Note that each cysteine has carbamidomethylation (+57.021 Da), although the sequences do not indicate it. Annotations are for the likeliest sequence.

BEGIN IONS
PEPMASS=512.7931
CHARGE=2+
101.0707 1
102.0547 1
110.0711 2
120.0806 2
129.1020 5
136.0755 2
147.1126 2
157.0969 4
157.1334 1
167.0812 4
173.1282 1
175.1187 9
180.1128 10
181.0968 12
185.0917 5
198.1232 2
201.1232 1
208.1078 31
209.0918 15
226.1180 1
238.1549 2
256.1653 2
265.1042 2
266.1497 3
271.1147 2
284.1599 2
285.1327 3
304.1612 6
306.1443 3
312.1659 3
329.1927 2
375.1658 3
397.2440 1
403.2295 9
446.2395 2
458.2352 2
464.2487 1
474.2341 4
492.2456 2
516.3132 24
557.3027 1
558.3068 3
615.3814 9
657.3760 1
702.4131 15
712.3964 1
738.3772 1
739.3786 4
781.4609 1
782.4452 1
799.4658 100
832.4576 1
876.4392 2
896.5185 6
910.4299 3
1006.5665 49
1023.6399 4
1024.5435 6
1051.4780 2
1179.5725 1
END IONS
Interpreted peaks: {"175.1187": "y1", "304.1612": "y2", "403.2295": "y3", "516.3132": "y4", "615.3814": "y5", "702.4131": "y6", "799.4658": "y7", "896.5185": "y8", "226.1180": "b2", "781.4609": "y7-H2O", "782.4452": "y7-NH3", "208.1078": "b2-H2O", "209.0918": "b2-NH3", "306.1443": "b3-NH3", "492.2456": "b5-NH3", "832.4576": "b8-H2O", "101.0707": "a1", "198.1232": "a2", "157.0969": "int. PS-CO", "167.0812": "int. PS-H2O", "185.0917": "int. PS", "266.1497": "int. PSV-H2O", "284.1599": "int. PSV", "397.2440": "int. PSVL", "102.0547": "Imm-E"}
Proposed peptide: QPPSVLVER (prob. 99%)
Bond coverage: 8 of 8
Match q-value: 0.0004
Precursor neutral mass: 1023.572 Da
Order taken from the database: none

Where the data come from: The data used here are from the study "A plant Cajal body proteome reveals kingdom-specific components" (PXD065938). Organism(s): Nicotiana benthamiana. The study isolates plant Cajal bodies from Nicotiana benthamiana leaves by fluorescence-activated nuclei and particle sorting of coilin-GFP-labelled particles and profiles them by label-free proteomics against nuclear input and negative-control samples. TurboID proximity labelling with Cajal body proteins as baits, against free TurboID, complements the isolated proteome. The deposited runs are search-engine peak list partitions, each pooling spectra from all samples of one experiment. Experimental condition: material: leaf nuclear fractions and isolated Cajal bodies; extract: fluorescence-activated sorted nuclei and particles, crosslink reversed; method: label-free, Orbitrap Exploris 480, top20 HCD; pooled peak list. Cleaved with trypsin. Fragment m/z values are singly charged equivalents where a charge could be assigned, and as recorded otherwise.